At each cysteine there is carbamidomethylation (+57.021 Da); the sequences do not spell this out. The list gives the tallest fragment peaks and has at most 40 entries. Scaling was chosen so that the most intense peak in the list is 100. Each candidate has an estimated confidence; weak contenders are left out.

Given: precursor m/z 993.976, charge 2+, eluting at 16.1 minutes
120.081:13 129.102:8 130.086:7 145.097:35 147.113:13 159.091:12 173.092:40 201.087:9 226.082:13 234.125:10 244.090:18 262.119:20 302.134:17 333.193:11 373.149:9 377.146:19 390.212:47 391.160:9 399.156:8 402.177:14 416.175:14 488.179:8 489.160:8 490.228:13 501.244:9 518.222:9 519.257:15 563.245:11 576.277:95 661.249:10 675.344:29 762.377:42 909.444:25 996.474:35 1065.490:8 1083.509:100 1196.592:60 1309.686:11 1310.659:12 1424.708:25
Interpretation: TAENFDLLSSFSVGEGWK, 0.99
Modifications: none
Elemental formula: C90H131N21O30
Theoretical neutral mass: 1985.9371 Da
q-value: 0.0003
Neutral mass: 1985.937 Da
Order not fixed by the main ion series: T1-A2
Peak identities:
ion	m/z
immonium F	120.08
y1-H2O	129.10
y1-NH3	130.09
a2	145.10
y1	147.11
immonium W	159.09
b2	173.09
int. AE	201.09
int. NF-CO	234.13
int. NF	262.12
b3	302.13
y2	333.19
int. EGW	373.15
int. NFD	377.15
y3	390.21
int. ENF	391.16
b4	416.18
y9-NH3^2+	490.23
y4-H2O	501.24
y4	519.26
b5	563.25
y5	576.28
b6-NH3	661.25
y6	675.34
y7	762.38
y8	909.44
y9	996.47
y10-H2O	1065.49
y10	1083.51
y11	1196.59
y12	1309.69
y13	1424.71

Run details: Experimental condition: material: cells. Digested with trypsin. Recorded on Orbitrap Fusion Lumos.